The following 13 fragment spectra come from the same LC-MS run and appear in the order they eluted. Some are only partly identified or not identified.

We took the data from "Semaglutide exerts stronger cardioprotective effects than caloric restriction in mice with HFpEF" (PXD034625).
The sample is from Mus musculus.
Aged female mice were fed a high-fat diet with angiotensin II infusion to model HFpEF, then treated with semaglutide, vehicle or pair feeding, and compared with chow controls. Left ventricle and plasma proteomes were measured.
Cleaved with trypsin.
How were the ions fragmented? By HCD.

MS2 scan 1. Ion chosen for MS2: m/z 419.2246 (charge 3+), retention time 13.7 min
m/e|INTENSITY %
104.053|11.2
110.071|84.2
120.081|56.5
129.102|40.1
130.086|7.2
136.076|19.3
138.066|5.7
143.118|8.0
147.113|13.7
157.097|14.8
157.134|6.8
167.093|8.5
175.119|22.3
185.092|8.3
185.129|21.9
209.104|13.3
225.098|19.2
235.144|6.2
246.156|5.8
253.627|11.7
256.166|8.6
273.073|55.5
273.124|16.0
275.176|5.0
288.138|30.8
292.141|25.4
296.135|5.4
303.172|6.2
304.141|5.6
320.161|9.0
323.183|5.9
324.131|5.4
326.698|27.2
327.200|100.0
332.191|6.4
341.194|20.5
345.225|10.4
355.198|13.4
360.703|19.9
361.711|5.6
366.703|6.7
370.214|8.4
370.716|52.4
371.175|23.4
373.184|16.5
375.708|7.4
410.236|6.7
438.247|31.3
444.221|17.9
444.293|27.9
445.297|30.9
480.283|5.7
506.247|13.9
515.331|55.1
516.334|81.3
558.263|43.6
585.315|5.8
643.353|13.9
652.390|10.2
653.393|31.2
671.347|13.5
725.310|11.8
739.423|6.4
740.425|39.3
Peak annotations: y1 +K (147.113); y2 +H(+57.02) (341.194); y3 +P (438.247); y4 +F (585.315); b3 +RDT (373.184); b4 +A (444.221); b5 +N (558.263); b6 +L (671.347); y1-H2O (129.102); y1-NH3 (130.086); y2-H2O (323.183); a6 (643.353); immonium H (110.071); immonium F (120.081)
Call: RDTANLFPH(+57.02)K
Estimated confidence: 75%
Alternative assignments: none of these (prob. 25%)
Neutral mass: 1254.652 Da

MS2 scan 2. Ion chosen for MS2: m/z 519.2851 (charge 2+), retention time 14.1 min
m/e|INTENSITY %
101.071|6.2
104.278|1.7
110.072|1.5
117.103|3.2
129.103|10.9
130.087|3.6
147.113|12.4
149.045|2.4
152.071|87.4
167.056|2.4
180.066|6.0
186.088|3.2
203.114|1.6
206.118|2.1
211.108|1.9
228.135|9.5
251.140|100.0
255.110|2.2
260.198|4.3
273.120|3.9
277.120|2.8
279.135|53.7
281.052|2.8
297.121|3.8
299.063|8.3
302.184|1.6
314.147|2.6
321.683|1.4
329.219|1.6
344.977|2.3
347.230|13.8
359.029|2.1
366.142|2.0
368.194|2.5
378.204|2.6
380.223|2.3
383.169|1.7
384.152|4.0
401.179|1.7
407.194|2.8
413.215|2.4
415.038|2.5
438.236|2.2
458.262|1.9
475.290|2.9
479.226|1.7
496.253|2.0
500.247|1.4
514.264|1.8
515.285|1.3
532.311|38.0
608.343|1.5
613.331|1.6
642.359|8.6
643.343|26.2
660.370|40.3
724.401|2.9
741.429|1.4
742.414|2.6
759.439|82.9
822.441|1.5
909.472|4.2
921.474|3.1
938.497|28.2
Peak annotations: y1 +K (147.113); y3 +TW(+3.99) (438.236); y5 +GI (608.343); y7 +DV (822.441); y8 +S (909.472); y1-H2O (129.103); y1-NH3 (130.087)
Call: KSDVGITW(+3.99)K
Estimated confidence: 35%
Alternative assignments: none of these (prob. 65%)
Neutral mass: 1036.556 Da

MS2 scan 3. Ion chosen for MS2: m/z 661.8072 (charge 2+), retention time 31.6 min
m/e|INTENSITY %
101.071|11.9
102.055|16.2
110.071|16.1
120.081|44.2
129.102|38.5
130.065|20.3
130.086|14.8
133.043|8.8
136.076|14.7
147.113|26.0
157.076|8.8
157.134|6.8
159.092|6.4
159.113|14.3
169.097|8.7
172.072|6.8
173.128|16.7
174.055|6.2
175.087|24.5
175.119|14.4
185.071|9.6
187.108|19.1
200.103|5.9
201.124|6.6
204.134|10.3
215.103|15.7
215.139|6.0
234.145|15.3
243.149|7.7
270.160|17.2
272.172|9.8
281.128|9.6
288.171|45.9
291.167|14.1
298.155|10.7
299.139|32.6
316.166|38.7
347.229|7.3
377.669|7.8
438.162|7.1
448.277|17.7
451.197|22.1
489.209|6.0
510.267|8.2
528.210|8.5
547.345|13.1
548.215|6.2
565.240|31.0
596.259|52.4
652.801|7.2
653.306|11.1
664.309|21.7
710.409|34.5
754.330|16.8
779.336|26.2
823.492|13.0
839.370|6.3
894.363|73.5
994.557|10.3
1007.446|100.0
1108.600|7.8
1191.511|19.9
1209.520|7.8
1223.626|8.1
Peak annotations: y1 +K (147.113); y2 +G (204.134); y3 +S (291.167); y4 +C(+57.02) (451.197); y5 +N (565.240); y6 +V (664.309); y7 +D (779.336); y8 +D (894.363); y9 +L (1007.446); y10 +W(+15.99) (1209.520); b2 +IW(+15.99) (316.166); y1-H2O (129.102); y1-NH3 (130.086); y2-NH3 (187.108); y5-NH3 (548.215); y10-H2O (1191.511); y10-H2O++ (596.259); b2-H2O (298.155); a2 (288.171); parent-H2O++ (652.801); internal DV (215.103); immonium C(cam) (133.043); immonium W (159.092); parent-H2O++ 13C (653.306)
Call: IW(+15.99)LDDVNC(+57.02)SGK
Estimated confidence: 90%
Chemical formula: C56H87N15O20S | Source protein: CD5 antigen-like (Cd5l, Q9QWK4) | Neutral mass: 1321.600 Da

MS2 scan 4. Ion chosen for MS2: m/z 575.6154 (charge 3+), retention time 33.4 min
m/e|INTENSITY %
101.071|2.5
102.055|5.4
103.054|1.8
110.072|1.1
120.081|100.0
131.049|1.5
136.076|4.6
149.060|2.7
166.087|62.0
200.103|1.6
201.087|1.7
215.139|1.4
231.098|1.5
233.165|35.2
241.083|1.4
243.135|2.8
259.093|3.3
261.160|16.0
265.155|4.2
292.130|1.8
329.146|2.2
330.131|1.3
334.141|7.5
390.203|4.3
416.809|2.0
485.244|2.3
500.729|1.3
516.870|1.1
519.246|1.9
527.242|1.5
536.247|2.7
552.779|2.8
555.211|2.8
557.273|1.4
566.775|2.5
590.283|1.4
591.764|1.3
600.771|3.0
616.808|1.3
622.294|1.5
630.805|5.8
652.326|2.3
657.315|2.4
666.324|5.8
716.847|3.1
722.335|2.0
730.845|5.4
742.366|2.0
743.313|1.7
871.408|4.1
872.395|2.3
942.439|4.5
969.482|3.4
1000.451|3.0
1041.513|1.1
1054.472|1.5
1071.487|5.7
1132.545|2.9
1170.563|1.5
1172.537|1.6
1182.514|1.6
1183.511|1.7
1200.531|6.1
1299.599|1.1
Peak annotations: y1 +F (166.087); y2 +V (265.155); b2 +FL (261.160); b3 +E (390.203); b4 +E (519.246); b5 +A (590.283); b8 +KNH (969.482); b8++ (485.244); b9 +Y (1132.545); b9++ (566.775); b10++ +Q (630.805); b11++ +A (666.324); b12++ +E (730.845); b10-NH3++ (622.294); b11-H2O++ (657.315); b12-NH3++ (722.335); a2 (233.165); internal QA (200.103); internal EA (201.087); internal LE-CO (215.139); internal EE-CO (231.098); internal EE-H2O (241.083); internal LE (243.135); internal EE (259.093); internal YQ (292.130); internal QAE (329.146); internal EEA (330.131); immonium Q (101.071); immonium E (102.055); immonium H (110.072); immonium F (120.081); immonium Y (136.076)
Call: FLEEAKNHYQAEVF
Estimated confidence: 99%
Chemical formula: C80H113N19O24 | Neutral mass: 1723.824 Da | Termini: one end was not made by the enzyme

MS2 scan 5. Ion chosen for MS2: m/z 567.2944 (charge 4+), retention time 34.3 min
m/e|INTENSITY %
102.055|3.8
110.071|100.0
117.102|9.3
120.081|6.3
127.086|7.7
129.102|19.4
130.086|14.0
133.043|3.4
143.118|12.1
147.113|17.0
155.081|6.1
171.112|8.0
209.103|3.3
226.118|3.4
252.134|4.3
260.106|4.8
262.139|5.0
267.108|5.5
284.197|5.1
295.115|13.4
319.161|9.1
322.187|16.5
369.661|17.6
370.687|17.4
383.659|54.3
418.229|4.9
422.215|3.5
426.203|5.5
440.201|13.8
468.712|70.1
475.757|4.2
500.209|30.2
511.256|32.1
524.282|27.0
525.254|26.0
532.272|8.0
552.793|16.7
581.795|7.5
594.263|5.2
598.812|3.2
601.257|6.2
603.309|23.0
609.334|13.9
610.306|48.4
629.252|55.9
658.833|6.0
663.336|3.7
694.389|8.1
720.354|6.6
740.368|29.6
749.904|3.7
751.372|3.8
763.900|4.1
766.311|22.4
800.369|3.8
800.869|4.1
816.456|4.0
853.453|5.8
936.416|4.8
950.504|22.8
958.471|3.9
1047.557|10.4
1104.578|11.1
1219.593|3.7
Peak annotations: y1 +K (147.113); y2 +D (262.139); y3 +G (319.161); y4 +V (418.229); y5 +N (532.272); y6 +A (603.309); y7 +H (740.368); y7++ (370.687); y8 +I (853.453); y9 +P (950.504); y9++ (475.757); y10 +P (1047.557); y10++ (524.282); y11 +G (1104.578); y11++ (552.793); y12++ +L (609.334); y14++ +GI (694.389); b4 (500.209); b5 +E (629.252); b6 +H (766.311); b6++ (383.659); b7++ +L (440.201); b8 +G (936.416); b8++ (468.712); b9++ +I (525.254); b10++ +L (581.795); b11++ +G (610.306); b12++ +P (658.833); b14++ +PI (763.900); y1-H2O (129.102); y1-NH3 (130.086); a5 (601.257); internal GP-CO (127.086); internal LG-CO (143.118); internal GP (155.081); internal LG (171.112); internal HA (209.103); internal GPP (252.134); internal EH (267.108); internal LGI (284.197); internal IHA (322.187); internal HANV (422.215); immonium E (102.055); immonium H (110.071)
Call: (+27.99)-RAEDEHLGILGPPIHANVGDK
Estimated confidence: 80%
Alternative assignments: none of these (prob. 20%)
Neutral mass: 2265.148 Da

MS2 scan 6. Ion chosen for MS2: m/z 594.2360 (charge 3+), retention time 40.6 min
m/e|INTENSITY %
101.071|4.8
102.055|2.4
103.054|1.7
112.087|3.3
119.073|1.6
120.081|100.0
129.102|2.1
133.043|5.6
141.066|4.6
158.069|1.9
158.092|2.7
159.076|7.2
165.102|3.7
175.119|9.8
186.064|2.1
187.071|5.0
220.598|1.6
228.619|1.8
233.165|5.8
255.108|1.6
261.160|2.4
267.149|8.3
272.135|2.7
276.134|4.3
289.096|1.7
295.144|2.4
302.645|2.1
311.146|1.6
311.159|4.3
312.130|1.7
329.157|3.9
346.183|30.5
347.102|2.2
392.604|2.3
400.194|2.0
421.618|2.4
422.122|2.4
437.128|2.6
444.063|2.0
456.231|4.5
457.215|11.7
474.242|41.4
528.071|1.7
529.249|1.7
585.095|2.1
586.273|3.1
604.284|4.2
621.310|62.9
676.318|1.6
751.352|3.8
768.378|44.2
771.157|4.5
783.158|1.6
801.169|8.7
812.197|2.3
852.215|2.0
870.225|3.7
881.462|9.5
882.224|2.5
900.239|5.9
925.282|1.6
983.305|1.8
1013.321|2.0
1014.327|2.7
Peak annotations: y1 +R (175.119); y3 +GN (346.183); y4 +Q (474.242); y5 +F (621.310); y5++ (311.159); y6 +F (768.378); y7 +L (881.462); b2 +GE (187.071); b3 +C(+57.02) (347.102); b7 (801.169); b8 +V (900.239); b9 +L (1013.321); y1-NH3 (158.092); y2-NH3 (272.135); y3-NH3 (329.157); y4-H2O (456.231); y4-NH3 (457.215); y5-NH3 (604.284); y5-NH3++ (302.645); y6-NH3 (751.352); b7-H2O (783.158); b8-H2O (882.224); a2 (159.076); internal LF-CO (233.165); internal LF (261.160); internal FF-CO (267.149); internal FQ (276.134); internal C(+57.02)Q (289.096); internal FF (295.144); immonium Q (101.071); immonium E (102.055); immonium R-NH3 (112.087); immonium F (120.081); immonium C(cam) (133.043)
Call: GEC(+57.02)QSEGVLFFQGNR with an iron(III) ion in place of three protons (+52.911 Da); the site is not settled
Estimated confidence: 90%
Neutral mass: 1779.686 Da

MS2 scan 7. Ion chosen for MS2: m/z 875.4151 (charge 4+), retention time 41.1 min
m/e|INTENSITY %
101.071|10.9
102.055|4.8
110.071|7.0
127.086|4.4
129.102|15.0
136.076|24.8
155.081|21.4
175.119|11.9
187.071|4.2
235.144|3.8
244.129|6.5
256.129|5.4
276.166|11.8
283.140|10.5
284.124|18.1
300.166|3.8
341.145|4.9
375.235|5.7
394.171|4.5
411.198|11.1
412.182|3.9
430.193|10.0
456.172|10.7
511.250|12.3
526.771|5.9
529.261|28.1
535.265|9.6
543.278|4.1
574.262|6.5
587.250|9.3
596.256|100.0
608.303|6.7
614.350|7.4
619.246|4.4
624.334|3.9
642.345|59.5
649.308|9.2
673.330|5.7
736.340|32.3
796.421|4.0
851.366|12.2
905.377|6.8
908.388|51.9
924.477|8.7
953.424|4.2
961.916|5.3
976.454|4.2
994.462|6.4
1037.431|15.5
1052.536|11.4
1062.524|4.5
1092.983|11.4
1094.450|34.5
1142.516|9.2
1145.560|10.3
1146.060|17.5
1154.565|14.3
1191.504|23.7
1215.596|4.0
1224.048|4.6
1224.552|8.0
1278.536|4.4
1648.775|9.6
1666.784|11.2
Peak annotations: y1 +R (175.119); y2 +T (276.166); y3 +V (375.235); y4 +C(+57.02) (535.265); y5 +N (649.308); y6 +S (736.340); y7 +D (851.366); y8 +G (908.388); y9 +E (1037.431); y10 +G (1094.450); y11 +P (1191.504); y11++ (596.256); y12 +S (1278.536); y17++ (905.377); y18++ +L (961.916); y20++ +YV (1092.983); y21++ +V (1142.516); y22++ +Y (1224.048); b2 +AD (187.071); b4 +DK (430.193); b5 +V (529.261); b6 +L (642.345); b8 +PG (796.421); b9 +Q (924.477); b10 +Q (1052.536); b10++ (526.771); b11 +Y (1215.596); b11++ (608.303); b19++ (1062.524); b21++ +PS (1154.565); y11-H2O++ (587.250); b4-H2O (412.182); b5-H2O (511.250); b5-H2O++ (256.129); b6-H2O (624.334); b21-H2O++ (1145.560); b21-NH3++ (1146.060); a6 (614.350); internal PG-CO (127.086); internal PG (155.081); internal DK (244.129); internal PGQ (283.140); internal PGE (284.124); internal PGEG (341.145); internal PGQQ (411.198); internal PGEGD (456.172); internal PGQQY (574.262); internal PGQQYV (673.330); immonium Q (101.071); immonium E (102.055); immonium H (110.071); immonium Y (136.076); y22++ 13C (1224.552)
Call: ADDKVLPGQQYVYVLHAN(-17.03)EPSPGEGDSNC(+57.02)VTR
Estimated confidence: 70%
Alternative assignments: none of these (prob. 30%)
Neutral mass: 3497.631 Da

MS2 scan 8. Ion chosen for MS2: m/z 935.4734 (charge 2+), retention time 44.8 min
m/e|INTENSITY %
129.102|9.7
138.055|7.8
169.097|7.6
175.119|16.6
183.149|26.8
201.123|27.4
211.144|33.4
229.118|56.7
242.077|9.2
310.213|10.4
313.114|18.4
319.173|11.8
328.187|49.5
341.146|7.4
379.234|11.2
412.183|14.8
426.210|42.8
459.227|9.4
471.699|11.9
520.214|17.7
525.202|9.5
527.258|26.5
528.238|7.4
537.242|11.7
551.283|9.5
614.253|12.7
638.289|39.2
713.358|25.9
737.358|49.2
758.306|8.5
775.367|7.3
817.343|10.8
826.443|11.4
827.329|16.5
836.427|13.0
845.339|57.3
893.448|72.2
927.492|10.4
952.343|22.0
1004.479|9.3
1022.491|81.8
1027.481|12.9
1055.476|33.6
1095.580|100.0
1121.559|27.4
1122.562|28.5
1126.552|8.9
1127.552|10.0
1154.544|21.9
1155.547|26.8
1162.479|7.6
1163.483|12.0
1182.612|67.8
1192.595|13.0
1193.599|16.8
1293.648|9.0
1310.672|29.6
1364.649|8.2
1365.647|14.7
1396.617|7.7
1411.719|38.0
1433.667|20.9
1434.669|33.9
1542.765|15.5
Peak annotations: y1 +R (175.119); y4 +PGD(-18.01) (426.210); y5 +T (527.258); y7 +SV (713.358); y8 +L (826.443); y9 +T (927.492); y11 +PA (1095.580); y12 +S (1182.612); y13 +Q (1310.672); y14 +T (1411.719); y15 +M (1542.765); b2 +DI (229.118); b3 +V (328.187); b4 +M (459.227); b7 +TQS (775.367); y13-NH3 (1293.648); b10-NH3 (1027.481); a2 (201.123)
Call: DIVMTQSPATLSVTPGD(-18.01)R
Estimated confidence: 85%
Alternative assignments: none of these (prob. 15%)
Chemical formula: C79H132N22O28S | Neutral mass: 1868.932 Da

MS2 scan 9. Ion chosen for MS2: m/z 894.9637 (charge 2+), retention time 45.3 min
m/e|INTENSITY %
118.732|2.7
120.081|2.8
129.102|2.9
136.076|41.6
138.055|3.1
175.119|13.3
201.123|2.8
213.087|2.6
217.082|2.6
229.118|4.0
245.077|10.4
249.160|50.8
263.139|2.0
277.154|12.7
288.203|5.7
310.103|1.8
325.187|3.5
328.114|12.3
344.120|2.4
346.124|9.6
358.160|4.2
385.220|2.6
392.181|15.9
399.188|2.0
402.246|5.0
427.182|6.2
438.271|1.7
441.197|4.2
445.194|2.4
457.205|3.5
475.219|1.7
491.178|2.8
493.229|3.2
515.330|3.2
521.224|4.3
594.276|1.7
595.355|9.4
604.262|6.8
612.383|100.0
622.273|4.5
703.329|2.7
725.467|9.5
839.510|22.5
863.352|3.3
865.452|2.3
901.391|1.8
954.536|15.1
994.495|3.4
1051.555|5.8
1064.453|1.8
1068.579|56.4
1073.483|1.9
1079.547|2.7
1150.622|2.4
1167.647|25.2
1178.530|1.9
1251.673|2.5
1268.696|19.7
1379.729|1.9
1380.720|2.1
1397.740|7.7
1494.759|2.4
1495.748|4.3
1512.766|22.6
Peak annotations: y1 +R (175.119); y2 +L (288.203); y3 +N (402.246); y4 +L (515.330); y5 +P (612.383); y6 +I (725.467); y7 +N (839.510); y8 +D (954.536); y9 +N (1068.579); y10 +V (1167.647); y11 +T (1268.696); y12 +E (1397.740); y13 +D (1512.766); b2 +YI (277.154); b3 +D (392.181); b4 +E (521.224); b5 +T (622.273); b9 (1064.453); y3-NH3 (385.220); y5-NH3 (595.355); y9-NH3 (1051.555); y10-NH3 (1150.622); y11-NH3 (1251.673); y12-H2O (1379.729); y12-NH3 (1380.720); y13-H2O (1494.759); y13-NH3 (1495.748); b5-H2O (604.262); b6-H2O (703.329); a2 (249.160); a4 (493.229); a5 (594.276); internal TV (201.123); internal DE-CO (217.082); internal ID (229.118); internal DE (245.077); internal NIP (325.187); internal DET-H2O (328.114); internal NDN (344.120); internal DET (346.124); internal IDE (358.160); internal NIPL (438.271); internal DETV (445.194); internal NDNI (457.205); immonium Y (136.076)
Call: YIDETVNDNIPLNLR
Estimated confidence: 99%
Chemical formula: C78H125N21O27 | Source protein: Fibrinogen beta chain (Fgb, Q8K0E8) | Neutral mass: 1787.913 Da | Termini: one end was not made by the enzyme

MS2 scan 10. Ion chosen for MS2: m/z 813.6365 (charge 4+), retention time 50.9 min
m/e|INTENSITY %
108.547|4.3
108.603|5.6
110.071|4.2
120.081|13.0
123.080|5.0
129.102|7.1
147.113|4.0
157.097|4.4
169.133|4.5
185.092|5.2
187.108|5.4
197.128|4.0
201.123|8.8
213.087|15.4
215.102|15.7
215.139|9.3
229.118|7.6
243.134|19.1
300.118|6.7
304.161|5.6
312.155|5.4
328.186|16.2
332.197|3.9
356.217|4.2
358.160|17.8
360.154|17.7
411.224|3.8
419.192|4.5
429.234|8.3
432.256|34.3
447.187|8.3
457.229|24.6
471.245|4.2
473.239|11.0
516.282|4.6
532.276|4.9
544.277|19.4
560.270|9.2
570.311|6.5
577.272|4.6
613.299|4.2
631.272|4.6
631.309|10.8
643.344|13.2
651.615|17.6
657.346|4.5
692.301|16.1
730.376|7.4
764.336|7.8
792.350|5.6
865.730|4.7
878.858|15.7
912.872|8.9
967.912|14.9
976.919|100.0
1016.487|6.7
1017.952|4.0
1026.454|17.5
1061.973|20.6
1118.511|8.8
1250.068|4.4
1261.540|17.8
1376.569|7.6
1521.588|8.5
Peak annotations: y1 +K (147.113); y3 +ER (432.256); y6 +C(+57.02)GN(+0.98) (764.336); y10 (1261.540); y10++ (631.272); b2 +VD (215.102); b3 +L (328.186); b4 +E (457.229); b5 +I (570.311); b6 +S (657.346); b9 +PDF (1016.487); y1-H2O (129.102); y17-NH3++ (967.912); a2 (187.108); a4 (429.234); internal SPD (300.118); internal FLA (332.197); internal LEI (356.217); internal DLE (358.160); internal PDF (360.154); internal SPDF (447.187); internal DLEI (471.245); internal PDFL (473.239); internal PDFLA (544.277); internal PVGGHE (577.272); internal PDFLAV (643.344); immonium H (110.071); immonium F (120.081)
Call: VDLEISPDFLAVPVGGHENSHC(+57.02)IC(+57.02)GN(+0.98)ERK at M+1
Estimated confidence: 85%
Alternative assignments: none of these (prob. 15%)
Chemical formula: C138H216N40O47S2 | Source protein: Pregnancy zone protein (Pzp, Q61838) | Neutral mass: 3250.517 Da (M+1 peak)

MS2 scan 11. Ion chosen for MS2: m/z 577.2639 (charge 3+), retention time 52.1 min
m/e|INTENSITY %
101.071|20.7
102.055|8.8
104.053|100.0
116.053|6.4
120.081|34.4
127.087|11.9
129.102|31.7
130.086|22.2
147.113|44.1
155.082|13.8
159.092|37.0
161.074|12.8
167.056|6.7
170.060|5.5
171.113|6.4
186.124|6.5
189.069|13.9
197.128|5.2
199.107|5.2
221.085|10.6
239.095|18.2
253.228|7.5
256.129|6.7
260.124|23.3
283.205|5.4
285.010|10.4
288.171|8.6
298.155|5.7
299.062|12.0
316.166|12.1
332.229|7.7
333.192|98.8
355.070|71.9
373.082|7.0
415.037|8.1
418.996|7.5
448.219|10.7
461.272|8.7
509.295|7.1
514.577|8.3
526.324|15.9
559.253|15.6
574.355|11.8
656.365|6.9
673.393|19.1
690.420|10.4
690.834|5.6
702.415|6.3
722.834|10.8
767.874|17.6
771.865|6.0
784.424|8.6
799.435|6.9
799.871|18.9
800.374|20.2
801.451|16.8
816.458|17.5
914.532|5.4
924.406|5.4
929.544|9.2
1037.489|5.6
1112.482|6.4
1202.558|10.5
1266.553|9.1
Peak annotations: y1 +K (147.113); y2 +W (333.192); y3 +D (448.219); y11++ (722.834); y12+++ +P (514.577); y13++ +G (799.871); b2 +MG (189.069); y1-H2O (129.102); y1-NH3 (130.086); y2-NH3 (316.166); y4-H2O (559.253); y7-CH4SO (924.406); y8-CH4SO (1037.489); y11-CH4SO++ (690.834); y13-CH4SO++ (767.874); a2 (161.074); internal GPT (256.129); immonium E (102.055); immonium M (104.053); immonium W (159.092); y13++ 13C (800.374)
Call: MGPTELLIEM(+15.99)EDWK, carrying a sodium ion in place of a proton (+21.982 Da) at an undetermined site
Estimated confidence: 40%
Alternative assignments: none of these (prob. 60%)
Neutral mass: 1728.770 Da

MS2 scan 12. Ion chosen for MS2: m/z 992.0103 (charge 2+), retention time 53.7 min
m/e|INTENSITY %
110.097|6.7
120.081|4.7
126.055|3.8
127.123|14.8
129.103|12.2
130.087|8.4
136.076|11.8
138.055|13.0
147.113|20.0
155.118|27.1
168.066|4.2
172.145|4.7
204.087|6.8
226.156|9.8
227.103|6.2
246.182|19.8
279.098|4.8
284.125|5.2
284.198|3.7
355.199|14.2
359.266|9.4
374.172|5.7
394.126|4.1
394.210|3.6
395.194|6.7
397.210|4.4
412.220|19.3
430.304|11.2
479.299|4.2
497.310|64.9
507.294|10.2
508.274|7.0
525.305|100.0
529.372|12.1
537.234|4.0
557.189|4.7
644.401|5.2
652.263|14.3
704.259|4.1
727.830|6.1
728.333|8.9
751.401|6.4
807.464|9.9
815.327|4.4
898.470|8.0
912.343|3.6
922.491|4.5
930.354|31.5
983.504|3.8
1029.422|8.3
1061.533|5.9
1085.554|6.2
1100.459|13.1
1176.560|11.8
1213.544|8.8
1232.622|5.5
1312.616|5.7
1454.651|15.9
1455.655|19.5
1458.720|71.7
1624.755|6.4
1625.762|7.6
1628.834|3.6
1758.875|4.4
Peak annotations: y1 +K (147.113); y2 +V (246.182); y3 +L (359.266); y4 +A (430.304); y5 +V (529.372); y6 +D (644.401); y7 +Y (807.464); y8 +D (922.491); y9 +Y (1085.554); y10 +F (1232.622); y12 +PE (1458.720); y14 +GI (1628.834); b1 +(+26.02)-K (155.118); b2 +A (226.156); b3 +E (355.199); b4 +G (412.220); b5 +I (525.305); b7 +PE (751.401); b8 +F (898.470); b9 +Y (1061.533); b10 +D (1176.560); b12 +YD (1454.651); b12++ (727.830); b14 +VA (1624.755); y1-H2O (129.103); y1-NH3 (130.087); b4-H2O (394.210); b4-NH3 (395.194); b5-H2O (507.294); b5-NH3 (508.274); a1 (127.123); a5 (497.310); parent-NH3++ (983.504); internal PE (227.103); internal YD (279.098); internal VAL (284.198); internal PEF (374.172); internal DYD (394.126); internal EGIP (397.210); internal PEFY (537.234); internal YDYD (557.189); internal PEFYD (652.263); internal PEFYDY (815.327); immonium F (120.081); immonium Y (136.076); b12++ 13C (728.333); b12 13C (1455.655); b14 13C (1625.762)
Call: (+26.02)-KAEGIPEFYDYDVALVK
Estimated confidence: 90%
Neutral mass: 1982.006 Da

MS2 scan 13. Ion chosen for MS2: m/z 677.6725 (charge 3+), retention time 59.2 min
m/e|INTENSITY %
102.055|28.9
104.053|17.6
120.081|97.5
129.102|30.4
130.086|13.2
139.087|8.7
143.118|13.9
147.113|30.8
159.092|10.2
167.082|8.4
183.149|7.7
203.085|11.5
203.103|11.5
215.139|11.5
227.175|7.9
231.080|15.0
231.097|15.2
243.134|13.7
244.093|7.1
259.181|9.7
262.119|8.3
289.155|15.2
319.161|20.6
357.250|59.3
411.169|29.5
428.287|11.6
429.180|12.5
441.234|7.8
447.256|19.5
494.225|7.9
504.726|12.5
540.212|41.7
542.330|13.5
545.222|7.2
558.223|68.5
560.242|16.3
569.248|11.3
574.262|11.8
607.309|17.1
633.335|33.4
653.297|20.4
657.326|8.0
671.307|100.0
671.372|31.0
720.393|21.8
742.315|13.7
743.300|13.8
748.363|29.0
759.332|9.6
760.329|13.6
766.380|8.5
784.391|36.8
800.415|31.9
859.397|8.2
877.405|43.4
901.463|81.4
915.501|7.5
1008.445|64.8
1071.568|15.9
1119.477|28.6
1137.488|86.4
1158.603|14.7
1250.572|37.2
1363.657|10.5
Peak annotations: y1 +K (147.113); y3 +PL (357.250); y4 +A (428.287); y5 +N (542.330); y6 +E (671.372); y7 +E (800.415); y8 +T (901.463); y10 +GI (1071.568); y11 +S (1158.603); b2 +(+27.99)-IF (289.155); b5 +NNG (574.262); b7 +AD (760.329); y1-H2O (129.102); y1-NH3 (130.086); b7-H2O (742.315); b7-NH3 (743.300); internal GAD (244.093); immonium E (102.055); immonium F (120.081)
Call: (+27.99)-IFNNGADLSGITEENAPLK
Estimated confidence: 75%
Alternative assignments: none of these (prob. 25%)
Neutral mass: 2029.996 Da